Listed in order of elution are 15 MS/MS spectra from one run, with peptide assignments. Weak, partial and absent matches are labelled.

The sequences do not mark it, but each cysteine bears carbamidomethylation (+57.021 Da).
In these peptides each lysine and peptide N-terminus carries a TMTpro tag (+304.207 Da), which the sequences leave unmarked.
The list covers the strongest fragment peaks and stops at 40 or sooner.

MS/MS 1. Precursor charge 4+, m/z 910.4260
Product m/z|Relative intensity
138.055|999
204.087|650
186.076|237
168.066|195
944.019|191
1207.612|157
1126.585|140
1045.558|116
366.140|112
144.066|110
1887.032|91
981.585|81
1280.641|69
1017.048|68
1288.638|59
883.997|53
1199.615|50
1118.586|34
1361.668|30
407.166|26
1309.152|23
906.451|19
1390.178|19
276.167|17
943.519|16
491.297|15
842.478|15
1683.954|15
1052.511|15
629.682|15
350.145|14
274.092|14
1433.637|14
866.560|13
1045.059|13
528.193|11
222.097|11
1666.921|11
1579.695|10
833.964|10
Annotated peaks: 138.055 -> HexNAc fragment; 144.066 -> HexNAc fragment; 168.066 -> HexNAc-2H2O; 186.076 -> HexNAc-H2O; 204.087 -> HexNAc; 274.092 -> NeuAc-H2O; 276.167 -> y2; 366.140 -> HexHexNAc; 491.297 -> b3^2; 528.193 -> Hex2HexNAc; 629.682 -> Y1^3; 842.478 -> Y0^2; 866.560 -> b2; 944.019 -> Y1^2; 981.585 -> b3; 1045.558 -> Y2^2; 1126.585 -> Y3^2; 1207.612 -> Y4^2; 1288.638 -> Y5^2; 1683.954 -> Y0; 1887.032 -> Y1
Best hit: KEDALNETR plus an N-glycan near 1955 Da; its composition is open
Assignment confidence: 90%

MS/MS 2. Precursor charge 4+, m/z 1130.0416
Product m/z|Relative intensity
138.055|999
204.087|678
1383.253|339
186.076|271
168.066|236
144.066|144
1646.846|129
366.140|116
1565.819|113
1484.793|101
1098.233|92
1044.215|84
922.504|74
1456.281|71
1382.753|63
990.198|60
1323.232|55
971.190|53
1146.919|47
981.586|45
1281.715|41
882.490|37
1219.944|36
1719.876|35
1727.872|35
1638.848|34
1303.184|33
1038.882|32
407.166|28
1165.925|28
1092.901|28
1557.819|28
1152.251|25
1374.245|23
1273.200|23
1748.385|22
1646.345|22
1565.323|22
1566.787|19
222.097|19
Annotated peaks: -
Best hit: unassigned

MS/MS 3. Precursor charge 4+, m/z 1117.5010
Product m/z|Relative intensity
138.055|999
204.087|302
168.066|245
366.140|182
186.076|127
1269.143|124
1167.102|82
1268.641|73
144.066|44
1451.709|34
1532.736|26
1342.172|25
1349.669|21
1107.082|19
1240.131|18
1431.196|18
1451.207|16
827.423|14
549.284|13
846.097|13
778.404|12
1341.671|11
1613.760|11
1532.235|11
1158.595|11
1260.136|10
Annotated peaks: -
Best hit: unknown

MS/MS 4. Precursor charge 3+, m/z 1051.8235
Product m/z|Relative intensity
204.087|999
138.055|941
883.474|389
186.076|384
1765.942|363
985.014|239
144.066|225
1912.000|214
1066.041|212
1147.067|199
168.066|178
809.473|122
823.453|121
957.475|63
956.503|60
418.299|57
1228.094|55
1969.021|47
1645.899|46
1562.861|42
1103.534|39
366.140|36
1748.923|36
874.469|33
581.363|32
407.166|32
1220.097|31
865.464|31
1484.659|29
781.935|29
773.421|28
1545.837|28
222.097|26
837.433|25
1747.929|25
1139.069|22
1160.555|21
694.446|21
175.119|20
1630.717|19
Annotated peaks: 138.055 -> HexNAc fragment; 144.066 -> HexNAc fragment; 168.066 -> HexNAc-2H2O; 175.119 -> y1; 186.076 -> HexNAc-H2O; 204.087 -> HexNAc; 366.140 -> HexHexNAc; 418.299 -> b1; 581.363 -> b2; 694.446 -> b3; 781.935 -> Y0^2; 809.473 -> b4; 883.474 -> Y1^2; 956.503 -> Y1+Fuc^2; 985.014 -> Y2^2; 1066.041 -> Y3^2; 1147.067 -> Y4^2; 1228.094 -> Y5^2; 1562.861 -> Y0; 1765.942 -> Y1; 1912.000 -> Y1+Fuc; 1969.021 -> Y2
Best hit: LYLDHNNLTR, glycosylated (about 1591 Da of glycan, composition uncertain)
Assignment confidence: 90%

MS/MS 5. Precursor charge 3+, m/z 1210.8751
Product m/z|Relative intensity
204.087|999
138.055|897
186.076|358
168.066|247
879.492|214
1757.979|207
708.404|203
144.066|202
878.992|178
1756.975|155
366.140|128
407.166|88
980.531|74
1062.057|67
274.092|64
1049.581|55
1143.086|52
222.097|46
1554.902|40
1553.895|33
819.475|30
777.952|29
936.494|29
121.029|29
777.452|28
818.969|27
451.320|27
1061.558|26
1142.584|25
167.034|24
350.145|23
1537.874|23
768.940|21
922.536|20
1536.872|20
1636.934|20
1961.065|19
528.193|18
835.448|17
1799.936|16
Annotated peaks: 138.055 -> HexNAc fragment; 144.066 -> HexNAc fragment; 168.066 -> HexNAc-2H2O; 186.076 -> HexNAc-H2O; 204.087 -> HexNAc; 274.092 -> NeuAc-H2O; 366.140 -> HexHexNAc; 451.320 -> y1; 528.193 -> Hex2HexNAc; 708.404 -> y3; 777.452 -> Y0^2; 777.952 -> Y0^2 13C; 878.992 -> Y1^2; 879.492 -> Y1^2 13C; 922.536 -> y5; 980.531 -> Y2^2; 1061.558 -> Y3^2; 1062.057 -> Y3^2 13C; 1142.584 -> Y4^2; 1143.086 -> Y4^2 13C; 1553.895 -> Y0; 1554.902 -> Y0 13C; 1756.975 -> Y1; 1757.979 -> Y1 13C
Best hit: GGN[Glycan:HexNAc4Hex6NeuAc1]VTLPCK isolated at M+1
Assignment confidence: 90%
Matched intensity: 90%

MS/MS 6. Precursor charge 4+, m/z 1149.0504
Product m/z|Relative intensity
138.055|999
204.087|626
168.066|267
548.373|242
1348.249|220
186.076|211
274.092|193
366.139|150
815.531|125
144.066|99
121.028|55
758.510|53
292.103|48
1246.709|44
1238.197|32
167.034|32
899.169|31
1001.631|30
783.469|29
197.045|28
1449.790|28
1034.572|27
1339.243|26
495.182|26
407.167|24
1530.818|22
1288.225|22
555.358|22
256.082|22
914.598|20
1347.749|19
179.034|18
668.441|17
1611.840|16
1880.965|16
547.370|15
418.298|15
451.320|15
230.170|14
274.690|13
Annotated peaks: -
Best hit: no reliable match

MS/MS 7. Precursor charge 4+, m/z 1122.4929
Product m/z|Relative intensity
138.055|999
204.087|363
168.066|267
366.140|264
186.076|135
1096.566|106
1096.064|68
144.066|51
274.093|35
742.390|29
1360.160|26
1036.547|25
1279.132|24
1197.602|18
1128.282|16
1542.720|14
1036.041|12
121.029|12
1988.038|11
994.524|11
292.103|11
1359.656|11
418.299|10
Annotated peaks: -
Best hit: no reliable match

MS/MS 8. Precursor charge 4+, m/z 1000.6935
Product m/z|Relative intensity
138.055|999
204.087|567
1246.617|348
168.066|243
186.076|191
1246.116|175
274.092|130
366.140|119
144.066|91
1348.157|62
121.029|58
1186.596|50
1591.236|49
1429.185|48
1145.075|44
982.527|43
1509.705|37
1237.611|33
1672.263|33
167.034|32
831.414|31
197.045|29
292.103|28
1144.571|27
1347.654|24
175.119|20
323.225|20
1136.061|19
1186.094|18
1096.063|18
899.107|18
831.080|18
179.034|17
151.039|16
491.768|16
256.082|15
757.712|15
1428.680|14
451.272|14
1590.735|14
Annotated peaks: -
Best hit: no reliable match

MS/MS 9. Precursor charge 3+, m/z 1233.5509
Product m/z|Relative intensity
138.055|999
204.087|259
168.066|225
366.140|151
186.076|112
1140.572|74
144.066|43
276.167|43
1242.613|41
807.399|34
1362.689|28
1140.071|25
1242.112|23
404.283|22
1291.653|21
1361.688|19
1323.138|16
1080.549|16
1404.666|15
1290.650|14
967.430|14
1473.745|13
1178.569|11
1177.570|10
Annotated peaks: -
Best hit: unassigned

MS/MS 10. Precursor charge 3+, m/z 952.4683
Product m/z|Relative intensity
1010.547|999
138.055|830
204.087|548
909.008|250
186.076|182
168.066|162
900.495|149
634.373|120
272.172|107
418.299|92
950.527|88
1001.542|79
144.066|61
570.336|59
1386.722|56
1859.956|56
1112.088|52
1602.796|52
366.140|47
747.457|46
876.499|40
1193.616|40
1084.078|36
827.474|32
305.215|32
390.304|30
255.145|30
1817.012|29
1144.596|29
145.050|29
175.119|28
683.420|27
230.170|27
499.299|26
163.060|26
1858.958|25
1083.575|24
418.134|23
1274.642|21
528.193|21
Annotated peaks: 138.055 -> HexNAc fragment; 144.066 -> HexNAc fragment; 168.066 -> HexNAc-2H2O; 175.119 -> y1; 186.076 -> HexNAc-H2O; 204.087 -> HexNAc; 255.145 -> y2-NH3; 272.172 -> y2; 305.215 -> intact tag; 366.140 -> HexHexNAc; 390.304 -> a1; 418.299 -> b1; 499.299 -> y4; 528.193 -> Hex2HexNAc; 570.336 -> y5; 634.373 -> b3; 683.420 -> y6; 747.457 -> b4; 827.474 -> y8; 876.499 -> b5; 909.008 -> Y0^2; 1010.547 -> Y1^2; 1083.575 -> Y1+Fuc^2; 1084.078 -> Y1+Fuc^2 13C; 1112.088 -> Y2^2; 1817.012 -> Y0
Best hit: ITDIEN[Glycan:HexNAc2Hex3Fuc1]GSLANIPR
Assignment confidence: 90%
Matched intensity: 85%

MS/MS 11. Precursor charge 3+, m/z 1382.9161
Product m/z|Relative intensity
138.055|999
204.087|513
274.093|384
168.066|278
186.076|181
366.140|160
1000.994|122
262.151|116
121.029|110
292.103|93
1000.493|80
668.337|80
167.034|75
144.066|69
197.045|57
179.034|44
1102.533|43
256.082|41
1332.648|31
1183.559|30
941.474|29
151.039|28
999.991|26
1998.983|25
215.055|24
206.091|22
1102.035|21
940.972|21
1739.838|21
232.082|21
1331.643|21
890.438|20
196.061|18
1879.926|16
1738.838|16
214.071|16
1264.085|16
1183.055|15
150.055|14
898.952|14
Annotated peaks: -
Best hit: unassigned

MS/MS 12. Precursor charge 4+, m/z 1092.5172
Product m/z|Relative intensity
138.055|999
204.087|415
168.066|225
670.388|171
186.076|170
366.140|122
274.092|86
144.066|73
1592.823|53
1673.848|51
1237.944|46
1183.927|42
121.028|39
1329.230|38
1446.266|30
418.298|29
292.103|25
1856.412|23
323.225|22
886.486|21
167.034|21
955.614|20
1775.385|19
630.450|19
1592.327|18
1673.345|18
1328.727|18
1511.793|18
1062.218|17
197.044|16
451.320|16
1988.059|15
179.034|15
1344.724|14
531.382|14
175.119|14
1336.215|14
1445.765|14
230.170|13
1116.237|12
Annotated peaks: -
Best hit: none found

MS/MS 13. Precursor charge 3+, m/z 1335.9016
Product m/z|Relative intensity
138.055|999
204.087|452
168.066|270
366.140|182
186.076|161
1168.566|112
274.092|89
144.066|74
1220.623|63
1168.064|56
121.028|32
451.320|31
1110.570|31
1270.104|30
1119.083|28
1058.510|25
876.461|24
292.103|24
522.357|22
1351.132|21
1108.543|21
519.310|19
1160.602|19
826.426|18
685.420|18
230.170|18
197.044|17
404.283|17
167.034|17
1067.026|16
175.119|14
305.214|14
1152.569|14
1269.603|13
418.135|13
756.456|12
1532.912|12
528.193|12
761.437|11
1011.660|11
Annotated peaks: -
Best hit: unassigned

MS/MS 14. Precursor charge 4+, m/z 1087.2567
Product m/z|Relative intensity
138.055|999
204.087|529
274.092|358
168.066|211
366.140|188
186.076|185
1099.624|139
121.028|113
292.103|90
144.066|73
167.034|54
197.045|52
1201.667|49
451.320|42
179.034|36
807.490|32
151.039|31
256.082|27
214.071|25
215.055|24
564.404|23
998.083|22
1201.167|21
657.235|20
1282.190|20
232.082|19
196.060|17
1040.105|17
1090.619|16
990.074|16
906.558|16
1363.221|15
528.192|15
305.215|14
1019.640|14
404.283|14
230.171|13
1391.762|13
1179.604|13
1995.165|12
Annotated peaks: 138.055 -> HexNAc fragment; 144.066 -> HexNAc fragment; 168.066 -> HexNAc-2H2O; 186.076 -> HexNAc-H2O; 204.087 -> HexNAc; 274.092 -> NeuAc-H2O; 292.103 -> NeuAc; 305.215 -> intact tag; 366.140 -> HexHexNAc; 451.320 -> y1; 528.192 -> Hex2HexNAc; 564.404 -> y2; 657.235 -> HexHexNAcNeuAc; 807.490 -> y4; 906.558 -> y5; 998.083 -> Y0^2; 1019.640 -> y6; 1099.624 -> Y1^2; 1201.167 -> Y2^2; 1201.667 -> Y2^2 13C; 1282.190 -> Y3^2; 1363.221 -> Y4^2; 1995.165 -> Y0
Best hit: EVNDTLLVNELK with an N-glycan of about 2351 Da, composition not settled
Assignment confidence: 90%

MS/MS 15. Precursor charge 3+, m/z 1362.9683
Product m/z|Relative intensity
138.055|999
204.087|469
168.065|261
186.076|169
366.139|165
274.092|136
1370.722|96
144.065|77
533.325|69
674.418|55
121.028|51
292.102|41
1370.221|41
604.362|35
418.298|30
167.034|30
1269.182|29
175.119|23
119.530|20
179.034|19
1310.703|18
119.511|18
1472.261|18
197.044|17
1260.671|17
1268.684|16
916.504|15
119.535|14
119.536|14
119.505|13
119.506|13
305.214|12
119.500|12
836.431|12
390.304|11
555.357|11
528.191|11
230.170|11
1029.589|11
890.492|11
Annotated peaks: 138.055 -> HexNAc fragment; 144.065 -> HexNAc fragment; 168.065 -> HexNAc-2H2O; 175.119 -> y1; 186.076 -> HexNAc-H2O; 204.087 -> HexNAc; 274.092 -> NeuAc-H2O; 292.102 -> NeuAc; 305.214 -> intact tag; 366.139 -> HexHexNAc; 390.304 -> a1; 418.298 -> b1; 528.191 -> Hex2HexNAc; 533.325 -> b2; 604.362 -> b3; 674.418 -> y6; 890.492 -> y8; 916.504 -> b6; 1029.589 -> b7; 1268.684 -> Y0^2; 1269.182 -> Y0^2 13C; 1370.221 -> Y1^2; 1370.722 -> Y1^2 13C
Best hit: LDAPTNLQFVN[Glycan:HexNAc3Hex4NeuAc1]ETDSTVLVR isolated at M+2
Assignment confidence: 90%
Matched intensity: 90%

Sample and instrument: The specimen is from Homo sapiens. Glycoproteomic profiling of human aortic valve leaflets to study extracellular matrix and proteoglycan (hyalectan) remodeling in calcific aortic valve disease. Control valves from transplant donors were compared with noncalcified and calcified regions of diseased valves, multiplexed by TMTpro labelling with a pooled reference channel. Sample details: material: aortic valve leaflet; extract: guanidine HCl extract, glycopeptide enriched (HILIC-Z); multiplexed groups: control valve, noncalcified and calcified regions of diseased valve, pooled reference. The digestion used trypsin. Spectra were acquired by HCD fragmentation; the instrument was Orbitrap Ascend.